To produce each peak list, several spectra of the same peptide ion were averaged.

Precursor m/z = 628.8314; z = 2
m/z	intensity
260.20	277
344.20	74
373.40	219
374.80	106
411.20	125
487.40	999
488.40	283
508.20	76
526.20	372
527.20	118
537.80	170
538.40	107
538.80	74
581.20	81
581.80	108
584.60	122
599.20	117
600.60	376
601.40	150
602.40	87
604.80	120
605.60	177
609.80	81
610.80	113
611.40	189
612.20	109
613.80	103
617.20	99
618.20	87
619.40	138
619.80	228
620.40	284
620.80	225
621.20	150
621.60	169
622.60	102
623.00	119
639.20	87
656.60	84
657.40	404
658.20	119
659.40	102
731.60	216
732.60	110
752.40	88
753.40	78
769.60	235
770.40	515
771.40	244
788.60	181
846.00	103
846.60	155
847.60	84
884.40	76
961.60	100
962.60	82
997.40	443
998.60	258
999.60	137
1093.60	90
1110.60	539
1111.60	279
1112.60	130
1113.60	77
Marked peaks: {"y2+": 260.20, "y3+": 373.40, "y4+": 487.40, "y5+": 600.60, "y6+": 731.60, "y7+": 846.60, "y8+": 961.60, "b4+": 411.20, "b5+": 526.20, "b6+": 657.40, "b7+": 770.40, "b8+": 884.40, "b9+": 997.40, "b10+": 1110.60, "b5-H2O+": 508.20, "b7-H2O+": 752.40, "b10-NH3+": 1093.60, "precursor-H2O++": 619.80, "y4+ 13C": 488.40, "b5+ 13C": 527.20, "y5+ 13C": 601.40, "y6+ 13C": 732.60, "b7+ 13C": 771.40, "y7+ 13C": 847.60, "b9+ 13C": 998.60, "b10+ 13C": 1111.60}
What it could be: {"Q[Gln->pyro-Glu]ALDDMLNILK": "very strong, 99%"}
Theoretical neutral mass: 1255.6482 Da
Share of listed intensity explained: 59%
Stretches of unproven order: Q1-L3

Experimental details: Sample organism: Danio rerio. Fragmented by CID. Fragment tolerance: 0.5 m/z.